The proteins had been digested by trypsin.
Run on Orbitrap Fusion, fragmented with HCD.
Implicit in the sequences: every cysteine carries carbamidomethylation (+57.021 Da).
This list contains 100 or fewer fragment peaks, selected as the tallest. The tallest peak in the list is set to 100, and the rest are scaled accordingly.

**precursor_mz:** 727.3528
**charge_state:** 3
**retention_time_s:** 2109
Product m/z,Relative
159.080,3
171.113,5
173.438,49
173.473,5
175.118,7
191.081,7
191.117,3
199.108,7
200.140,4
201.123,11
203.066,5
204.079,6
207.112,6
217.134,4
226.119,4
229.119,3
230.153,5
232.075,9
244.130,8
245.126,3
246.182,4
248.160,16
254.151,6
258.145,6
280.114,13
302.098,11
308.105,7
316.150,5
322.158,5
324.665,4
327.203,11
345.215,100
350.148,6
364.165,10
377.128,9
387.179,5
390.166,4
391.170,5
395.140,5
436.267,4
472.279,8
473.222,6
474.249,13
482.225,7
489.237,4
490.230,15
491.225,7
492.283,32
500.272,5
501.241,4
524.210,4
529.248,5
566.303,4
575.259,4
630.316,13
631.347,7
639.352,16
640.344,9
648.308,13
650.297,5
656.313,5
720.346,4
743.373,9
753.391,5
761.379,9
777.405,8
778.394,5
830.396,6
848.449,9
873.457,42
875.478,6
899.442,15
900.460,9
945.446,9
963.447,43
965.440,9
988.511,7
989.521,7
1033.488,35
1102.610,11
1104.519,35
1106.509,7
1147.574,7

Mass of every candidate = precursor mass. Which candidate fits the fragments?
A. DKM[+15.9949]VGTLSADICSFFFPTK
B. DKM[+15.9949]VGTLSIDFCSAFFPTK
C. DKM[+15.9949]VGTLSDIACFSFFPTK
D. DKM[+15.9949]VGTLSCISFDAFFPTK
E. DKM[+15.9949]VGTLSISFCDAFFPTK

Candidate C: DKM[+15.9949]VGTLSDIACFSFFPTK. b and y ions matched to peaks: 12 for A, 10 for B, 15 for C, 9 for D and 9 for E.

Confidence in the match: 99%
Annotated peaks: 171.113 internal PT-CO, 199.108 internal PT, 201.123 internal LS, 203.066 internal SD, 204.079 internal AC-CO, 226.119 b2-H2O, 229.119 internal DI, 230.153 y2-H2O, 232.075 internal AC, 244.130 b2, 248.160 y2, 258.145 internal VGT, 280.114 internal CF-CO, 308.105 internal CF, 316.150 internal LSD, 327.203 y3-H2O, 345.215 y3, 377.128 internal CFS-H2O, 391.170 b3, 395.140 internal CFS, 473.222 b9-H2O^2+, 482.225 b9^2+, 490.230 b4, 492.283 y4, 529.248 b5-H2O, 639.352 y5, 648.308 b6, 743.373 b7-H2O, 761.379 b7, 830.396 b8-H2O, 873.457 y7, 945.446 b9-H2O, 963.447 b9, 1033.488 y8, 1104.519 y9, 1147.574 b11